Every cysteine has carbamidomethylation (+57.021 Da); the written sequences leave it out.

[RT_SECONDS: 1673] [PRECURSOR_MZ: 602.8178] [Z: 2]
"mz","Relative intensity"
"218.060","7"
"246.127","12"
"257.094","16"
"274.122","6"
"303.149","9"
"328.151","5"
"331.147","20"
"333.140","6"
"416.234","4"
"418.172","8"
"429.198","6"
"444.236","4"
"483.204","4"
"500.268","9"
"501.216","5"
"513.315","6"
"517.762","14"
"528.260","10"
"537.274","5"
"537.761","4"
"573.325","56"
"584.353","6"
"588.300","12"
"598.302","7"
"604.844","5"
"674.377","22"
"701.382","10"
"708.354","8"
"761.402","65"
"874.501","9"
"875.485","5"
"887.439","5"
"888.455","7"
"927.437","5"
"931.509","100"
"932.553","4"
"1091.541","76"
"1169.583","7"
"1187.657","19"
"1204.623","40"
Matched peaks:
mz,ion
218.060,int CG
246.127,a2
274.122,b2
303.149,a3
328.151,int TPE
331.147,b3
416.234,a4
429.198,int TPET
444.236,b4
537.274,y10-H2O^2+
537.761,y10-NH3^2+
573.325,y5
674.377,y6
761.402,y7
874.501,y8
931.509,y9
1091.541,y10
1204.623,prec
Peptide matches:
1. ICGLSTPETVK (99%)
Formula: C51H89N13O18S | Monoisotopic mass: 1203.6169 Da | Share of listed intensity explained: 72% | Bond coverage: 6 of 10 | Organism: Caulobacter vibrioides | Observed mass: 1203.621 Da | Stretches of unproven order: P7-K11

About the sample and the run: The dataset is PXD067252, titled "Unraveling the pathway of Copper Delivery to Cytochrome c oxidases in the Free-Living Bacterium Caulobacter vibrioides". Sample origin: Caulobacter vibrioides NA1000. Digestion protease: trypsin. Instrument of acquisition: timsTOF Pro.